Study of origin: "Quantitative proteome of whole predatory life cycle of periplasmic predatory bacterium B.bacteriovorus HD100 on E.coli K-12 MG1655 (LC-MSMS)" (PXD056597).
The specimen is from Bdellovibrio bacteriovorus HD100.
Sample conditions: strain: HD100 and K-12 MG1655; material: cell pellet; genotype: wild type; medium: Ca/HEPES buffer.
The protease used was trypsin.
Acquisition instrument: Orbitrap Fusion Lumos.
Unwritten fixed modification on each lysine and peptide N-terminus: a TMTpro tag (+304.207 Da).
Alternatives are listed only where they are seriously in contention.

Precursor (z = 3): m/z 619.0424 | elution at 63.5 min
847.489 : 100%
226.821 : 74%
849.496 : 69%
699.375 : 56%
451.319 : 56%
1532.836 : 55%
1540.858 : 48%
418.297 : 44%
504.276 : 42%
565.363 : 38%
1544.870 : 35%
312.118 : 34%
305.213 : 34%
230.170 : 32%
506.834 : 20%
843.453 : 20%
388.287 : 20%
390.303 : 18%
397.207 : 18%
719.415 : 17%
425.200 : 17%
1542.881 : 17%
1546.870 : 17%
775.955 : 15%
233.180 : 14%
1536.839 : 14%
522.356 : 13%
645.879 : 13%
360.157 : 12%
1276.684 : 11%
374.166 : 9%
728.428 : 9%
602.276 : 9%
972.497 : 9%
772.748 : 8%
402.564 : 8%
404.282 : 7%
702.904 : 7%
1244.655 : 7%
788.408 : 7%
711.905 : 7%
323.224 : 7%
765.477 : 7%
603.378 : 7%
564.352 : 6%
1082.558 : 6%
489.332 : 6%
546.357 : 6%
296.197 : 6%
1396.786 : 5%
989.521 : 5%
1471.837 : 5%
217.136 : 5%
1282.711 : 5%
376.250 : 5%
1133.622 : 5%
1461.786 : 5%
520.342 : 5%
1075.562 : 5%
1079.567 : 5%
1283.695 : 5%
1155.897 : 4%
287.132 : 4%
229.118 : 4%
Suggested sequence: LFYDEKK, confident
Mods: only the fixed ones
Matched intensity: 25%
Backbone bonds with an ion: 6 of 6
From protein: Uncharacterized protein (Bd1662, Q6MMG9)
Protein positions: 256-262
Protein's organism: Bdellovibrio bacteriovorus
Observed mass: 1854.105 Da
Fragment annotation: 451.319 -> y1, 506.834 -> y3^2, 564.352 -> y4^2, 645.879 -> y5^2, 719.415 -> y6^2, 418.297 -> b1, 565.363 -> b2, 728.428 -> b3, 843.453 -> b4, 972.497 -> b5, 702.904 -> b6^2, 390.303 -> a1, 305.213 -> whole tag